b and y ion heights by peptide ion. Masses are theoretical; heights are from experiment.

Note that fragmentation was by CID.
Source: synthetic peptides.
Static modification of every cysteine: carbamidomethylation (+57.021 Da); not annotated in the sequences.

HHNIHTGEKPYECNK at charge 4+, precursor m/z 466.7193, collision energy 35
147.113	3	y1
195.088	1	b3++
251.630	3	b4++
261.156	3	y2
275.125	16	b2
320.159	23	b5++
370.683	18	b6++
384.528	4	b10+++
389.168	5	b3
399.194	3	b7++
405.676	34	y6++
409.189	3	y10+++
421.186	8	y3
438.883	4	b11+++
454.875	37	y11+++
469.724	3	y7++
481.897	4	b12+++
492.570	1	y12+++
502.252	27	b4
527.763	14	b9++
530.584	10	y13+++
534.245	3	y8++
535.241	9	b13+++
550.229	22	y4
562.756	24	y9++
573.255	43	b14+++
576.289	100	b10++
613.280	89	y10++
639.311	4	b5
681.809	13	y11++
713.292	13	y5
722.342	4	b12++
738.351	3	y12++
795.372	4	y13++
802.357	1	b13++
810.345	19	y6

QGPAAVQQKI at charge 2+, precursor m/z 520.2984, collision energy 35
260.197	25	y2
354.177	17	b4
388.255	25	y3
425.214	17	b5
427.758	67	y8++
454.751	25	b9++
456.269	8	y9++
615.382	100	y5
652.341	8	b7
686.420	42	y6
780.400	17	b8
854.509	25	y8

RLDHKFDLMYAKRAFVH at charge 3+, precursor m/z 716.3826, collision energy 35
255.145	2	y2
270.192	2	b2
385.219	19	b3
399.224	1	b6++
402.214	1	y3
456.738	2	b7++
473.251	2	y4
496.277	2	y8++
513.280	7	b8++
522.278	7	b4
561.797	4	y9++
578.800	13	b9++
618.340	24	y10++
629.352	6	y5
650.373	6	b5
660.332	10	b10++
675.853	5	y11++
695.850	17	b11++
749.387	3	y12++
757.447	6	y6
759.898	3	b12++
797.442	3	b6
813.435	4	y13++
828.484	7	y7
837.948	3	b13++
873.467	6	b14++
881.964	32	y14++
912.469	15	b7
939.478	6	y15++
947.001	20	b15++
991.547	9	y8
996.020	2	y16++
996.535	100	b16++
1025.553	2	b8
1122.588	4	y9
1156.593	1	b9
1235.672	2	y10

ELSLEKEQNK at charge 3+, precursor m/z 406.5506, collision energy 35
323.680	15	y5++
388.201	5	y6++
389.214	100	y3
444.743	40	y7++
479.248	6	b8++
488.259	91	y8++
518.257	3	y4

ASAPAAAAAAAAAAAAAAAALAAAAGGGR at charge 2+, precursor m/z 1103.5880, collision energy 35
346.183	9	y4
417.220	12	y5
469.241	2	b6
488.258	23	y6
540.278	2	b7
559.295	43	y7
585.323	2	y15++
611.315	4	b8
630.332	49	y8
682.352	6	b9
727.397	2	y19++
743.416	47	y9
753.389	7	b10
798.434	2	y21++
814.453	85	y10
824.426	7	b11
833.953	2	y22++
885.490	90	y11
895.463	13	b12
904.990	1	y24++
940.508	3	y25++
956.527	100	y12
966.500	17	b13
1024.553	2	y27++
1027.564	96	y13
1037.537	21	b14
1098.601	29	y14
1108.575	5	b15
1169.639	75	y15
1179.612	25	b16
1240.676	68	y16
1250.649	34	b17
1311.713	47	y17
1321.686	30	b18
1382.750	32	y18
1392.723	28	b19
1453.787	20	y19
1463.760	25	b20
1524.824	11	y20
1576.844	18	b21
1595.861	6	y21
1647.881	21	b22
1666.898	3	y22
1718.918	15	b23
1789.956	10	b24
1860.993	10	b25
1918.014	1	b26

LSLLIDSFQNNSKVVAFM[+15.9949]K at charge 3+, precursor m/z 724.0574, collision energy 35
314.207	7	b3
427.292	16	b4
441.217	2	y3
463.262	2	y8++
512.254	7	y4
520.284	2	y9++
540.376	11	b5
577.305	4	y10++
611.322	5	y5
641.335	6	y11++
655.403	6	b6
710.391	4	y6
714.869	12	y12++
742.435	1	b7
758.385	19	y13++
780.425	3	b14++
815.898	84	y14++
829.959	2	b15++
865.478	3	b16++
872.440	100	y15++
889.503	1	b8
928.982	43	y16++
985.524	23	y17++
1017.562	1	b9
1029.040	10	y18++

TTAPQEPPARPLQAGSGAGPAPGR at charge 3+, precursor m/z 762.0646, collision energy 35
497.283	5	y5
525.272	2	b10++
554.305	5	y6
618.328	2	y14++
628.294	11	b6
682.363	4	y8
696.379	7	y15++
729.889	5	b14++
780.424	4	y17++
801.915	2	b16++
826.417	4	y10
828.950	100	y18++
830.426	34	b17++
865.945	7	b18++
893.436	16	b9
894.455	12	b19++
897.454	2	y11
957.501	4	y20++
978.500	2	b21++
1006.027	30	y21++
1041.546	7	y22++

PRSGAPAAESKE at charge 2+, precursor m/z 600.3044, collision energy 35
254.161	3	b2
276.155	6	y2
283.656	4	b6++
354.693	6	b8++
363.187	28	y3
419.214	8	b9++
462.730	10	b10++
469.252	28	b5
473.727	8	y10++
492.230	6	y4
526.778	90	b11++
551.778	26	y11++
563.267	9	y5
566.305	8	b6
634.304	3	y6
637.342	18	b7
708.379	28	b8
731.357	17	y7
837.421	100	b9
859.416	1	y9
924.453	37	b10
946.448	5	y10
1052.548	5	b11

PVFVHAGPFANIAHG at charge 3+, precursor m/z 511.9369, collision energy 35
197.128	7	b2
213.098	5	y2
284.135	5	y3
290.666	8	b5++
291.653	4	y6++
326.184	5	b6++
344.197	3	b3
354.695	9	b7++
365.188	1	y7++
397.219	4	y4
403.221	3	b8++
413.714	24	y8++
442.225	6	y9++
443.265	6	b4
476.756	4	b9++
477.743	12	y10++
546.273	14	y11++
569.296	11	b11++
580.324	16	b5
582.299	11	y6
595.807	5	y12++
625.838	9	b12++
651.361	5	b6
661.356	8	b13++
669.341	100	y13++
708.383	7	b7
718.875	26	y14++
729.368	7	y7
826.421	7	y8
883.442	9	y9
954.479	5	y10

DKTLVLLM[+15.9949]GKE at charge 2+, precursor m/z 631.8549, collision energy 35
244.129	21	b2
276.155	3	y2
333.177	26	y3
345.177	14	b3
353.694	3	y6++
458.261	22	b4
465.770	3	b8++
480.212	36	y4
494.281	3	b9++
510.294	3	y9++
557.329	72	b5
558.328	36	b10++
574.341	57	y10++
593.296	57	y5
670.413	41	b6
706.380	100	y6
783.497	39	b7
805.449	64	y7
918.533	47	y8
930.533	20	b8
987.554	7	b9
1019.581	84	y9
1115.649	9	b10

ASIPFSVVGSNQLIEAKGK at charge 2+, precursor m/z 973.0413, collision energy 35
332.229	3	y3
403.266	5	y4
500.793	1	y9++
532.309	8	y5
603.314	2	b6
645.393	5	y6
671.888	2	y13++
702.382	2	b7
715.404	4	y14++
758.477	4	y7
788.938	3	y15++
801.451	3	b8
837.465	100	y16++
858.472	4	b9
871.478	1	b17++
886.536	6	y8
894.007	10	y17++
899.989	5	b18++
937.523	6	y18++
1000.579	4	y9
1059.547	1	b11
1087.611	11	y10
1144.632	46	y11
1187.605	2	b12
1243.700	34	y12
1300.690	2	b13
1342.769	8	y13
1413.774	3	b14
1429.801	7	y14
1542.816	1	b15
1576.869	2	y15
1613.853	2	b16
1673.922	8	y16
1741.948	3	b17
1798.970	1	b18